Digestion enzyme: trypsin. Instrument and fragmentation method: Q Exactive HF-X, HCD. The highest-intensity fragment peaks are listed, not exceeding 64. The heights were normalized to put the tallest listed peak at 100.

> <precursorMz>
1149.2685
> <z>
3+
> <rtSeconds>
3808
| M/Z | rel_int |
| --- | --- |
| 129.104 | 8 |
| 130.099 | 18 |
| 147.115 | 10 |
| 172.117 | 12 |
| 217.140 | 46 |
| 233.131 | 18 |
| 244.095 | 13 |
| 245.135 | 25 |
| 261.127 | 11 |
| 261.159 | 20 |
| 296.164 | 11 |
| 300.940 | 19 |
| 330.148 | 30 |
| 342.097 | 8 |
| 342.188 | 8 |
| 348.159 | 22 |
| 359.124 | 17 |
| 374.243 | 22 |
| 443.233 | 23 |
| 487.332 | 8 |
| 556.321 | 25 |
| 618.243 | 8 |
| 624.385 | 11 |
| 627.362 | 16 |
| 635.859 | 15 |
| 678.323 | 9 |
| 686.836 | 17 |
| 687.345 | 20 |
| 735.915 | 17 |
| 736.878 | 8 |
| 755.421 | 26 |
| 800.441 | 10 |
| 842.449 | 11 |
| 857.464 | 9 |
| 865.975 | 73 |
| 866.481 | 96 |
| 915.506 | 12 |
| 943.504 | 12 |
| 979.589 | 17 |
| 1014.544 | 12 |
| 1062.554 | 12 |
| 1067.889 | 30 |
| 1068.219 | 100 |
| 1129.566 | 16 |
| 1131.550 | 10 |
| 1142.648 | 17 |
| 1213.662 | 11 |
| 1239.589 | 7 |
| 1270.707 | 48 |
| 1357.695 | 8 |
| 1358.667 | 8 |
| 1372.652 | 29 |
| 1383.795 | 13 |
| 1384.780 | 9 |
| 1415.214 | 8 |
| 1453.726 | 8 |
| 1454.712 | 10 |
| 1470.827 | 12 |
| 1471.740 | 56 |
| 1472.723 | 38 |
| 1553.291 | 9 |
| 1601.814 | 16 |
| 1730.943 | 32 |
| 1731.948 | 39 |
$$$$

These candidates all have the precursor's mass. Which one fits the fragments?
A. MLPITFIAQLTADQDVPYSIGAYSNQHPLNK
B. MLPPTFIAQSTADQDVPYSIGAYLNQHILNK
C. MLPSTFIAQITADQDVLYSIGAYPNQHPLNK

Which one? B, MLPPTFIAQSTADQDVPYSIGAYLNQHILNK. Matches among the b and y ions: 6 for A, 20 for B and 6 for C.

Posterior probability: 0.99
Matched peaks: [(129.104, "y1-H2O+"), (147.115, "y1+"), (217.140, "a2+"), (233.131, "int. PY-CO"), (244.095, "int. DQ"), (245.135, "b2+"), (261.127, "int. PY"), (261.159, "y2+"), (296.164, "int. PPT"), (330.148, "int. PYS-H2O"), (342.188, "b3+"), (348.159, "int. PYS"), (359.124, "int. DQD"), (374.243, "y3+"), (443.233, "int. PPTF"), (487.332, "y4+"), (556.321, "int. PPTFI"), (624.385, "y5+"), (627.362, "int. PPTFIA"), (635.859, "y11++"), (735.915, "y13++"), (800.441, "b7+"), (857.464, "y15-NH3++"), (865.975, "y15++"), (866.481, "y7+"), (915.506, "y16++"), (979.589, "y8+"), (1067.889, "y29+++"), (1068.219, "y29+++ iso1"), (1142.648, "y9+"), (1213.662, "y10+"), (1270.707, "y11+"), (1383.795, "y12+"), (1453.726, "y26++"), (1470.827, "y13+"), (1471.740, "b27-NH3++"), (1730.943, "y15+"), (1731.948, "y15+ iso1")]